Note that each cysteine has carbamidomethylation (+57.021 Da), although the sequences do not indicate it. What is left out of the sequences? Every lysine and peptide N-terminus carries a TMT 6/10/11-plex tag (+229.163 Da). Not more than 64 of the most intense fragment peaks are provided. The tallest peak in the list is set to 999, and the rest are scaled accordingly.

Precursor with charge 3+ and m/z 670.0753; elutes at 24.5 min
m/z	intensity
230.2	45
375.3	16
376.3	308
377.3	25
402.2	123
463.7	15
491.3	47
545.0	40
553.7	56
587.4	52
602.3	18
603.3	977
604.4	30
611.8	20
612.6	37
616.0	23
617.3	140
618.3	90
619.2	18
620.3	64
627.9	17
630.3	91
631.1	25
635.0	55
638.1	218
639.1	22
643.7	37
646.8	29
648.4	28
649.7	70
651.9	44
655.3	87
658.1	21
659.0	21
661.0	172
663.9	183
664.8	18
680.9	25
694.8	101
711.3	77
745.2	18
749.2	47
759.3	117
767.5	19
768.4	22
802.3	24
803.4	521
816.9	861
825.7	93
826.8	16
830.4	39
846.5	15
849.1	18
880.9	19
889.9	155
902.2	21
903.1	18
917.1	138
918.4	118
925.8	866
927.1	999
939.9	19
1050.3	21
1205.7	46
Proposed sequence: KTDVKEEDK, almost certain, 99%
Mods: only the fixed ones
Molecular formula: C77[13C]16H158N16[15N]4O27
Explained intensity: 48%
Source protein: Histone deacetylase 2 (Hdac2, P70288)
Protein positions: 458-466
Neutral mass: 2007.204 Da
Ion assignments: y1 at 376.3; y1 isotope at 377.3; b3++ at 402.2; y2 at 491.3; y5++ at 553.7; b1 at 587.4; y6++ at 603.3; y3 at 620.3; b5++ at 630.3; y7-H2O++ at 651.9; y7++ at 661.0; b6++ at 694.8; y8++ at 711.3; y4 at 749.2; b7++ at 759.3; b3 at 803.4; b8++ at 816.9; y6 at 1205.7

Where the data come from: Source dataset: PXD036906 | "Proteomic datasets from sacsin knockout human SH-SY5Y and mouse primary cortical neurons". Origin (species): Mus musculus. Enzyme: trypsin. Precursors were fragmented using CID. Fragment tolerance: 0.5 m/z.